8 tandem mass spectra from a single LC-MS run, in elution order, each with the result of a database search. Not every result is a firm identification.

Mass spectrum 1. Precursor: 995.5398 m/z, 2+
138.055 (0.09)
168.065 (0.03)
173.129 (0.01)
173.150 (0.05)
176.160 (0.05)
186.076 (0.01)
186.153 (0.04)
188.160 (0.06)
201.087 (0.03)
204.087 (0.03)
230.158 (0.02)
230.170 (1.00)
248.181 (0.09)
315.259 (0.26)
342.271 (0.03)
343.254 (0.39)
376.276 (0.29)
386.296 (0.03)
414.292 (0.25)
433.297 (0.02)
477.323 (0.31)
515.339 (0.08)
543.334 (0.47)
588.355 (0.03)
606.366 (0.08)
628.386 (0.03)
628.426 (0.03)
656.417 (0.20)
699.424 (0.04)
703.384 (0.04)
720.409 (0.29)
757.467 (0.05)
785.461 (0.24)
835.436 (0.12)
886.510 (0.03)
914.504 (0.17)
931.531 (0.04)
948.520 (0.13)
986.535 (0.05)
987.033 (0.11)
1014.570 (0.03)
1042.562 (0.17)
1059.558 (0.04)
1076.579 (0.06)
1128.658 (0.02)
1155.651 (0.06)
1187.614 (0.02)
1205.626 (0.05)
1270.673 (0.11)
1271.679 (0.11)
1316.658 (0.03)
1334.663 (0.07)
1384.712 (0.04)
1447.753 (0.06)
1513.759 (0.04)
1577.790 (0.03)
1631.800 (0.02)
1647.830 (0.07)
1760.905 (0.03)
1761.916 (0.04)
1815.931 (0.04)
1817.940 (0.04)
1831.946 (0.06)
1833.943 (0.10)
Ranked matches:
#1 (tmt)-IAQ(deam)LEEQLDNETK(tmt) | 99%
Formula: C80[13C]8H146N18[15N]2O31 | Bonds covered: 12 of 12 | From protein: Myosin-9 (MYH9, P35579) | Precursor neutral mass: 1989.065 Da | Residues whose order the peaks leave open: none
Peaks accounted for: 201.087 -> int AQ(deam), 230.170 -> tag ion, 315.259 -> a1+, 343.254 -> b1+, 376.276 -> y1+, 386.296 -> a2+, 414.292 -> b2+, 477.323 -> y2+, 515.339 -> a3+, 543.334 -> b3+, 588.355 -> y3-H2O+, 606.366 -> y3+, 628.426 -> a4+, 656.417 -> b4+, 703.384 -> y4-NH3+, 720.409 -> y4+, 757.467 -> a5+, 785.461 -> b5+, 835.436 -> y5+, 886.510 -> a6+, 914.504 -> b6+, 948.520 -> y6+, 986.535 -> p-H2O++, 987.033 -> p-NH3++, 1014.570 -> a7+, 1042.562 -> b7+, 1059.558 -> y7-NH3+, 1076.579 -> y7+, 1155.651 -> b8+, 1187.614 -> y8-H2O+, 1205.626 -> y8+, 1270.673 -> b9+, 1271.679 -> b9+ isotope, 1316.658 -> y9-H2O+, 1334.663 -> y9+, 1384.712 -> b10+, 1447.753 -> y10+, 1513.759 -> b11+, 1647.830 -> y12+

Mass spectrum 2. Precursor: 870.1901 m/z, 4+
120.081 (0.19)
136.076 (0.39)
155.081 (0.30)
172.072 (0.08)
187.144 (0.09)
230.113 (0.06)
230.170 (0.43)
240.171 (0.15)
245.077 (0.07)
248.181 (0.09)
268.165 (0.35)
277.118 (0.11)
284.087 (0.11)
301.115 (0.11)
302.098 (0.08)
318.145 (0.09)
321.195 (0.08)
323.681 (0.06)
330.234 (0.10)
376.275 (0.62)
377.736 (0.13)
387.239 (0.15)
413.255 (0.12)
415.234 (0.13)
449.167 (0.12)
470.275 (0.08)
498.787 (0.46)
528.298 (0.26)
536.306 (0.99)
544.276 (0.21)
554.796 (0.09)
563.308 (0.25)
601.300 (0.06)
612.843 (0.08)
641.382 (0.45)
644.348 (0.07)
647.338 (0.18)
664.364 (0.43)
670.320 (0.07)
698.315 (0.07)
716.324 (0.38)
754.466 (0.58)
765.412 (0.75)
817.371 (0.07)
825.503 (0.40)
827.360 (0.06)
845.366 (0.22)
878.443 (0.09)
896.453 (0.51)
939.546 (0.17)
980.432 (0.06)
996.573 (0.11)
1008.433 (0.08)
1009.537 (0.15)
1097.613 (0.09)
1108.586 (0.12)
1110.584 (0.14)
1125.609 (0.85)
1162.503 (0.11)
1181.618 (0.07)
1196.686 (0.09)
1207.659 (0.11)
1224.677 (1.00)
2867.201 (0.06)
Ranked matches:
#1 (tmt)-M(ox)NTLLANGEVPGLFEGDEYATLMTQC(cam)K(tmt) as its M+1 isotope | 50%
#2 (tmt)-MNTLLANGEVP(ox)GLFEGDEYATLMTQC(cam)K(tmt) as its M+1 isotope | 20%
#3 (tmt)-M(ox)NTLLAN(deam)GEVPGLFEGDEYATLMTQC(cam)K(tmt) | 15%
From protein: Cytoplasmic dynein 1 heavy chain 1 (DYNC1H1, Q14204) | Precursor neutral mass: 3476.731 Da (M+1 peak)
Peaks accounted for for the leading candidate: 120.081 -> imm F, 136.076 -> imm Y, 230.170 -> tag ion, 268.165 -> int PGL, 284.087 -> int EGD-H2O, 301.115 -> int NGE, 302.098 -> int EGD, 376.275 -> y1+, 415.234 -> int PGLF, 449.167 -> int FEGD, 528.298 -> b3-CH4SO+, 536.306 -> y2+, 544.276 -> int PGLFE, 601.300 -> int PGLFEG, 641.382 -> b4-CH4SO+, 647.338 -> y3-NH3+, 664.364 -> y3+, 754.466 -> b5-CH4SO+, 765.412 -> y4+, 825.503 -> b6-CH4SO+, 878.443 -> y5-H2O+, 896.453 -> y5+, 939.546 -> b7-CH4SO+, 996.573 -> b8-CH4SO+, 1009.537 -> y6+, 1110.584 -> y7+, 1125.609 -> b9-CH4SO+, 1181.618 -> y8+, 1224.677 -> b10-CH4SO+

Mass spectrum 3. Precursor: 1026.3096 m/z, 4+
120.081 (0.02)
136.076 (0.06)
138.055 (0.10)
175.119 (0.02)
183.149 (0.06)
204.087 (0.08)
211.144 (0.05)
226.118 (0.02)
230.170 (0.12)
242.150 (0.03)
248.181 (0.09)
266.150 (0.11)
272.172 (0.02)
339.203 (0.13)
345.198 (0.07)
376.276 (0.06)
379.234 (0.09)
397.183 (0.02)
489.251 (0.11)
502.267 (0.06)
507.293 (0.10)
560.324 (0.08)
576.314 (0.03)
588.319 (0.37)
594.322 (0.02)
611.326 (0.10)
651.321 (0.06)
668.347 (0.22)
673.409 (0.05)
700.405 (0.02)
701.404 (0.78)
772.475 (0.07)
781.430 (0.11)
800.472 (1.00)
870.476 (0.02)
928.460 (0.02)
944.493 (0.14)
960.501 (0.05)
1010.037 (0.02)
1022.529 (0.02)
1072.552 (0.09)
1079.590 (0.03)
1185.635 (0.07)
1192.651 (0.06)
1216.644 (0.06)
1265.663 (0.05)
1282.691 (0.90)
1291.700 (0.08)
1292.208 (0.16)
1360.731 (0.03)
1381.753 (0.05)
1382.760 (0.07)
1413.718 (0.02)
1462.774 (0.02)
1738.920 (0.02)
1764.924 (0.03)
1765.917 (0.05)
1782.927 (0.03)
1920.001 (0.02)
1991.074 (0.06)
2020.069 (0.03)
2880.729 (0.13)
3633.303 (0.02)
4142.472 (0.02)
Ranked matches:
#1 (tmt)-DGSVLVPPALQSYLGTDRITAPTHVPLQYIGPNQPR as its M+2 isotope | 98%
Formula: C182[13C]4H296N49[15N]O54 | Bonds covered: 18 of 35 | From protein: Serine--tRNA ligase, mitochondrial (SARS2, Q9NP81) | Precursor neutral mass: 4101.209 Da (M+2 peak) | Residues whose order the peaks leave open: G2-S3, P7-D17, R18-A21, P22-T23, P32-Q34
Peaks accounted for: 136.076 -> imm Y, 175.119 -> y1+, 183.149 -> int PL-CO, 211.144 -> int PL, 226.118 -> int QP, 230.170 -> tag ion, 242.150 -> int LQ, 266.150 -> int PPA, 272.172 -> y2+, 339.203 -> int PLQ, 345.198 -> b1+, 379.234 -> int PPAL, 397.183 -> int GPNQ, 489.251 -> b3+, 502.267 -> int PLQY, 507.293 -> int PPALQ, 560.324 -> a4+, 588.319 -> b4+, 594.322 -> int PPALQS, 611.326 -> y5+, 651.321 -> y6-NH3+, 668.347 -> y6+, 673.409 -> a5+, 701.404 -> b5+, 772.475 -> a6+, 781.430 -> y7+, 800.472 -> b6+, 944.493 -> y8+, 1072.552 -> y9+, 1079.590 -> y19++, 1185.635 -> y10+, 1192.651 -> b21++, 1265.663 -> y11-NH3+, 1282.691 -> y11+, 1291.700 -> b23++, 1292.208 -> b23++ isotope, 1381.753 -> y12+, 1382.760 -> y12+ isotope

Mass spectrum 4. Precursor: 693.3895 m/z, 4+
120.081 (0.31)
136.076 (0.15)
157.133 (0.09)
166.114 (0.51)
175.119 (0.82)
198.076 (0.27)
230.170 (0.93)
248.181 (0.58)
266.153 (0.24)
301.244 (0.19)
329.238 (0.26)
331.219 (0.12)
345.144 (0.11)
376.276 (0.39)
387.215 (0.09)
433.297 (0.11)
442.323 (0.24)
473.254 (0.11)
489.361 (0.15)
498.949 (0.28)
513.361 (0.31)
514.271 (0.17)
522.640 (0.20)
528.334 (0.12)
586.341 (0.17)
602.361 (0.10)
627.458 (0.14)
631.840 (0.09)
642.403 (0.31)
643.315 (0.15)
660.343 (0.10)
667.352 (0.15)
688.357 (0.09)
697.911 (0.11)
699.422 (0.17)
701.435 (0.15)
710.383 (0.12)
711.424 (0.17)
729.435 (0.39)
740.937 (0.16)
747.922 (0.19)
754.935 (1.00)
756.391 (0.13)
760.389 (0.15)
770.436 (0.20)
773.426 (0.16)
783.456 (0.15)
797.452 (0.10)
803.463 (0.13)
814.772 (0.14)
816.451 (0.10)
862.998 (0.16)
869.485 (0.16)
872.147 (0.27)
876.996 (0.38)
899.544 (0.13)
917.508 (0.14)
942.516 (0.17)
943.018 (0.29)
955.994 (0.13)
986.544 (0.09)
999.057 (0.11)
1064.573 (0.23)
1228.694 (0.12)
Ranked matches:
#1 (tmt)-VLAESLGPLRENPFMLLEAERR as its M+1 isotope | 99%
Formula: C120[13C]4H206N33[15N]O35S | Bonds covered: 16 of 21 | From protein: Taperin (TPRN, Q4KMQ1) | Precursor neutral mass: 2769.529 Da (M+1 peak) | Residues whose order the peaks leave open: L6-G7, P8-E11, A19-E20
Peaks accounted for: 120.081 -> imm F, 166.114 -> y2++, 175.119 -> y1+, 230.170 -> tag ion, 266.153 -> y4++, 301.244 -> a1+, 329.238 -> b1+, 331.219 -> y2+, 387.215 -> y6++, 442.323 -> b2+, 513.361 -> b3+, 514.271 -> y4-NH3+, 642.403 -> b4+, 643.315 -> y5-NH3+, 660.343 -> y5+, 688.357 -> y11++, 697.911 -> b11++, 701.435 -> a5+, 711.424 -> b5-H2O+, 729.435 -> b5+, 754.935 -> b12++, 773.426 -> y6+, 803.463 -> b13++, 869.485 -> y7-NH3+, 876.996 -> b14++, 899.544 -> b7+, 942.516 -> b15++, 943.018 -> b15++ isotope, 955.994 -> y16-NH3++, 999.057 -> b16++, 1064.573 -> y18++

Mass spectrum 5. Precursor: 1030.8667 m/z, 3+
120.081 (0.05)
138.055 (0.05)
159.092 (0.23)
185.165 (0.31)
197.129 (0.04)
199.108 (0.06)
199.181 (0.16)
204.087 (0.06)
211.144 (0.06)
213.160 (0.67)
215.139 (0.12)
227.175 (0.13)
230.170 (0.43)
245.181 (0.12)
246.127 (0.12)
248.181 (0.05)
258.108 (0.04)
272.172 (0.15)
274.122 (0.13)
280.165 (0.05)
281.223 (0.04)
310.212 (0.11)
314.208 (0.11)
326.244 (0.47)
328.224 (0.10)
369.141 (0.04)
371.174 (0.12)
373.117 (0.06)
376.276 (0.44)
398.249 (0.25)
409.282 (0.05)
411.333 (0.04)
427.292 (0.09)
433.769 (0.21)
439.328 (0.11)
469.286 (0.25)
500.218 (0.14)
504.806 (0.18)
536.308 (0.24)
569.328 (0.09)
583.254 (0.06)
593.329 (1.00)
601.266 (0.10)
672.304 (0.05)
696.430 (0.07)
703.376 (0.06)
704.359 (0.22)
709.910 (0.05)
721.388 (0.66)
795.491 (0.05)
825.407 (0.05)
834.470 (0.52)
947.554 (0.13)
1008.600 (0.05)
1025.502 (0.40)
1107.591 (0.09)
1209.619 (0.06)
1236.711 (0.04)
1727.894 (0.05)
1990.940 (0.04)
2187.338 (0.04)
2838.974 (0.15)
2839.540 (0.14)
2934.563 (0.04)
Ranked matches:
#1 (tmt)-VPAAGAVAAAEVTVEDAEALPAAAGEQEPR as its M+1 isotope | 60%
Precursor neutral mass: 3089.578 Da (M+1 peak)
Peaks accounted for: 230.170 -> tag ion, 272.172 -> y2+, 696.430 -> b6+, 795.491 -> b7+, 1008.600 -> b10+, 1025.502 -> y10+, 1209.619 -> y12+, 1236.711 -> b12+

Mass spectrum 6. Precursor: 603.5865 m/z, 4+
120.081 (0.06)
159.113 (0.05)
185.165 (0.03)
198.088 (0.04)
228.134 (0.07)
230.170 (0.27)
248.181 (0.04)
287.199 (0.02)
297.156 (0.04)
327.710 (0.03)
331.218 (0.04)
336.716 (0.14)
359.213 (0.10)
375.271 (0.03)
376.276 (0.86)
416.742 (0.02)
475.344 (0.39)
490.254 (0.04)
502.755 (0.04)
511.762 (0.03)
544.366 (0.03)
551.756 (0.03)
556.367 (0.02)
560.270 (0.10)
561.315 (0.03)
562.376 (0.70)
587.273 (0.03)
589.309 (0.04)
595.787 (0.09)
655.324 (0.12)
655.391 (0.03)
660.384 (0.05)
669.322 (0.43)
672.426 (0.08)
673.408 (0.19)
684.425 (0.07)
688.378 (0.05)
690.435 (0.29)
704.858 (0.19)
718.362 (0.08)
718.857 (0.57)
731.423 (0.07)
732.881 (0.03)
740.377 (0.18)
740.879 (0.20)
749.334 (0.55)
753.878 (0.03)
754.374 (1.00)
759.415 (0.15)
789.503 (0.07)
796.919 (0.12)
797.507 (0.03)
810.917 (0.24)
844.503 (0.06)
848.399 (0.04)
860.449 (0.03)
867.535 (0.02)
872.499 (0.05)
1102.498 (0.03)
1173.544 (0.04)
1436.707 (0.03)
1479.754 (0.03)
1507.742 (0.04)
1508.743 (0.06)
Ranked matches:
#1 (tmt)-EMSGDVRDAFVAIVQSVK(tmt) as its M+2 isotope | 99%
Formula: C100[13C]8H179N25[15N]2O32S | Bonds covered: 15 of 17 | From protein: Annexin A6 (ANXA6, P08133) | Precursor neutral mass: 2410.317 Da (M+2 peak) | Residues whose order the peaks leave open: S3-D5
Peaks accounted for: 120.081 -> imm F, 228.134 -> int VQ, 230.170 -> tag ion, 331.218 -> a1+, 336.716 -> y4-H2O++, 359.213 -> b1+, 376.276 -> y1+, 475.344 -> y2+, 490.254 -> b2+, 502.755 -> b7++, 544.366 -> y3-H2O+, 551.756 -> b8-NH3++, 560.270 -> b8++, 562.376 -> y3+, 587.273 -> b9-NH3++, 595.787 -> b9++, 669.322 -> b10++, 672.426 -> y4-H2O+, 673.408 -> y4-NH3+, 690.435 -> y4+, 718.857 -> b11++, 749.334 -> b5+, 754.374 -> b12++, 789.503 -> y5+, 810.917 -> b13++, 848.399 -> b6+, 860.449 -> b14++, 1102.498 -> b8-NH3+, 1173.544 -> b9-NH3+, 1436.707 -> b11+, 1479.754 -> a12+, 1507.742 -> b12+, 1508.743 -> b12+ isotope

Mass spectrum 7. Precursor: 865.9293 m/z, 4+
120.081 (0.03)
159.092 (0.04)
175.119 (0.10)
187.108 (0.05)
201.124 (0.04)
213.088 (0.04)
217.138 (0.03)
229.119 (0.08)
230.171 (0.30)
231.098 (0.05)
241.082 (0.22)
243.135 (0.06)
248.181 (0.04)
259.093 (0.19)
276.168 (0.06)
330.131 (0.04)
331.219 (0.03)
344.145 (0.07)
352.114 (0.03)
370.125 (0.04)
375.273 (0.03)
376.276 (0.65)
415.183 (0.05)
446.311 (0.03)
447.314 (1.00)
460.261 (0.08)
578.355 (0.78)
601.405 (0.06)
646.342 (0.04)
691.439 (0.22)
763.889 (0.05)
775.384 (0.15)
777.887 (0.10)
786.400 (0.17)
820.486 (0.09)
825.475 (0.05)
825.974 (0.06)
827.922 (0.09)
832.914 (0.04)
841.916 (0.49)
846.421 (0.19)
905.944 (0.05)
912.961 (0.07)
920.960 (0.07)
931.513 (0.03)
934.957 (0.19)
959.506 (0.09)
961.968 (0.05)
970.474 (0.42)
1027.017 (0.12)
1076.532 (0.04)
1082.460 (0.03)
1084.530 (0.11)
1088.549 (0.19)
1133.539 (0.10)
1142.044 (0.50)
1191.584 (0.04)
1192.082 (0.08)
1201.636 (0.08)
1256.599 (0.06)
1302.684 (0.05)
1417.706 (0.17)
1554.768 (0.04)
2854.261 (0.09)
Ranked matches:
#1 (tmt)-TEWEALELTDHQWALDDVEEELMAK(tmt) as its M+1 isotope | 99%
Formula: C148[13C]8H237N33[15N]2O51S | Bonds covered: 23 of 24 | From protein: ER membrane protein complex subunit 3 (EMC3, Q9P0I2) | Precursor neutral mass: 3459.688 Da (M+1 peak) | Residues whose order the peaks leave open: none
Peaks accounted for: 159.092 -> imm W, 201.124 -> int LD-CO, 229.119 -> int LD, 230.171 -> tag ion, 231.098 -> int EE-CO, 241.082 -> int EE-H2O, 243.135 -> int LE, 259.093 -> int EE, 330.131 -> int DDV, 331.219 -> b1+, 344.145 -> int LDD, 376.276 -> y1+, 415.183 -> int ALDD, 447.314 -> y2+, 460.261 -> b2+, 578.355 -> y3+, 646.342 -> b3+, 691.439 -> y4+, 775.384 -> b4+, 777.887 -> b11++, 820.486 -> y5+, 832.914 -> b12-H2O++, 841.916 -> b12++, 846.421 -> b5+, 931.513 -> y6-H2O+, 934.957 -> b13++, 959.506 -> b6+, 961.968 -> b14-NH3++, 970.474 -> b14++, 1027.017 -> b15++, 1084.530 -> b16++, 1088.549 -> b7+, 1133.539 -> b17-NH3++, 1142.044 -> b17++, 1191.584 -> b18++, 1192.082 -> b18++ isotope, 1201.636 -> b8+, 1302.684 -> b9+, 1417.706 -> b10+, 1554.768 -> b11+

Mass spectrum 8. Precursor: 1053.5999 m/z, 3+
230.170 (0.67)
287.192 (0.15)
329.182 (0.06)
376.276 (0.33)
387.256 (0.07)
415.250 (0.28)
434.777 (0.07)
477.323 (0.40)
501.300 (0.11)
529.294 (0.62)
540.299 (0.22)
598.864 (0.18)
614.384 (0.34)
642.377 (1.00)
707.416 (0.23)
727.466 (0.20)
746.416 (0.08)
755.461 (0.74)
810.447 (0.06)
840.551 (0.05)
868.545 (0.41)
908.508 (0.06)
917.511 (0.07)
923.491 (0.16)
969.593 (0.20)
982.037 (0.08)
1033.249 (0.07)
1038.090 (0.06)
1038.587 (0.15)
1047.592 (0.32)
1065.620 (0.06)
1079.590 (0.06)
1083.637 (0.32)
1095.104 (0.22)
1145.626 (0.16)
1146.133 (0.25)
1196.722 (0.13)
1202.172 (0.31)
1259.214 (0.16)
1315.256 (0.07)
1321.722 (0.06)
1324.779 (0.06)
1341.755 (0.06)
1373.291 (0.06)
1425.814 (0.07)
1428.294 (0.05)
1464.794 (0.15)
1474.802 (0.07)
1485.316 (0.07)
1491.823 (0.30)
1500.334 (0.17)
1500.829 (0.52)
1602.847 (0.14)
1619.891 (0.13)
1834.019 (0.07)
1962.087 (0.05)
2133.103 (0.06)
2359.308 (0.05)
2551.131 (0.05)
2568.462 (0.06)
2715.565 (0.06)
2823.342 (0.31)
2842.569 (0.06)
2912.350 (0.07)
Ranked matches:
#1 (tmt)-GQNLLLTNLQTIQGILERSETETK(tmt) as its M+1 isotope | 99%
Formula: C131[13C]8H239N35[15N]2O45 | Bonds covered: 19 of 23 | From protein: Nucleoprotein TPR (TPR, P12270) | Precursor neutral mass: 3157.778 Da (M+1 peak) | Residues whose order the peaks leave open: G14-I15, L16-E17, S19-E20, T21-E22
Peaks accounted for: 230.170 -> tag ion, 287.192 -> b1+, 329.182 -> int LTN, 376.276 -> y1+, 387.256 -> a2+, 415.250 -> b2+, 477.323 -> y2+, 501.300 -> a3+, 529.294 -> b3+, 540.299 -> y7++, 614.384 -> a4+, 642.377 -> b4+, 707.416 -> y4+, 727.466 -> a5+, 746.416 -> y11++, 755.461 -> b5+, 810.447 -> y12++, 840.551 -> a6+, 868.545 -> b6+, 908.508 -> y14-H2O++, 917.511 -> y14++, 923.491 -> y6+, 969.593 -> b7+, 1038.090 -> y16++, 1038.587 -> y16++ isotope, 1047.592 -> p-NH3+++, 1065.620 -> b8-H2O+, 1079.590 -> y7+, 1083.637 -> b8+, 1095.104 -> y17++, 1145.626 -> y18++, 1146.133 -> y18++ isotope, 1196.722 -> b9+, 1202.172 -> y19++, 1315.256 -> y21++, 1321.722 -> y9+, 1324.779 -> b10+, 1425.814 -> b11+, 1474.802 -> y11-NH3+, 1491.823 -> y11+, 1602.847 -> y12-NH3+, 1619.891 -> y12+, 1834.019 -> y14+, 1962.087 -> y15+

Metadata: organism=Homo sapiens. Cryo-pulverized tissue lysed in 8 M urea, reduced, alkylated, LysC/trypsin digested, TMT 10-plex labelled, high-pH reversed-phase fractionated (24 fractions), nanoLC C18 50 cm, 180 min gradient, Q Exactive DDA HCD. The sample: material: lung tissue; clinical group: never-smoker lung adenocarcinoma without EGFR or ALK alteration; extract: tryptic peptides, high-pH reversed-phase fraction, global proteome; fraction: 17. The enzyme used for digestion was trypsin. Peptides were fragmented with HCD and the spectra were recorded on Q Exactive.